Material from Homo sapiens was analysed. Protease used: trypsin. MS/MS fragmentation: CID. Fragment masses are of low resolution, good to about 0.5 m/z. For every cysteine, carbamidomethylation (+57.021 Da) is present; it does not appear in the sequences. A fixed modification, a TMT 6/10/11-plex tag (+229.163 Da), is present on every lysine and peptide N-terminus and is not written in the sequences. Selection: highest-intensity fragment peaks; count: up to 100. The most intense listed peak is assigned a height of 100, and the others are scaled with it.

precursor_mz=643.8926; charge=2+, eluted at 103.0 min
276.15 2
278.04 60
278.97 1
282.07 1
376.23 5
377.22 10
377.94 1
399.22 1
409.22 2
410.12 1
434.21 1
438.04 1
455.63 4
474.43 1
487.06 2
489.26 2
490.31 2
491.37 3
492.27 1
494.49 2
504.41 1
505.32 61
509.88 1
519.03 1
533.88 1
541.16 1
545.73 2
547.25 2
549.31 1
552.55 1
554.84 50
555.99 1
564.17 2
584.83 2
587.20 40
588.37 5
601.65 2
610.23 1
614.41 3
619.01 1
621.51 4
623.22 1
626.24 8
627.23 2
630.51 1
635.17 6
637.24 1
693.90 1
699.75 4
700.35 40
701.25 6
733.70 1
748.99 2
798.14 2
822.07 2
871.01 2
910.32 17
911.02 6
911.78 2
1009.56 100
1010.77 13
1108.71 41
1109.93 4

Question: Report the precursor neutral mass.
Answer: Neutral mass: 1285.771 Da; formula: (m/z − 1.00728) × 2.

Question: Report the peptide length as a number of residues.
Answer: Residue count: 9.

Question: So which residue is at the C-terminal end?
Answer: Cysteine, i.e. C.

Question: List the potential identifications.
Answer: MIILPLVVC (almost certain)

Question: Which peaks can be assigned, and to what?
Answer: y2 at 278.04 | y3 at 377.22 | y4 at 490.31 | y5 at 587.20 | y6 at 700.35 | b6 at 910.32 | b7 at 1009.56 | b8 at 1108.71 | y5 iso1 at 588.37 | y6 iso1 at 701.25

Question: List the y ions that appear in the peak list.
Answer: y2, y3, y4, y5 and y6.

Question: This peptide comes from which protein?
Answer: Neutral amino acid transporter B(0) (SLC1A5, Q15758), residues 102 to 110; it is shared, with other genes numbering 1.

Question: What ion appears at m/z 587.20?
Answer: The signal at m/z 587.20 corresponds to y5, namely the last 5 residues (PLVVC), charge 1+.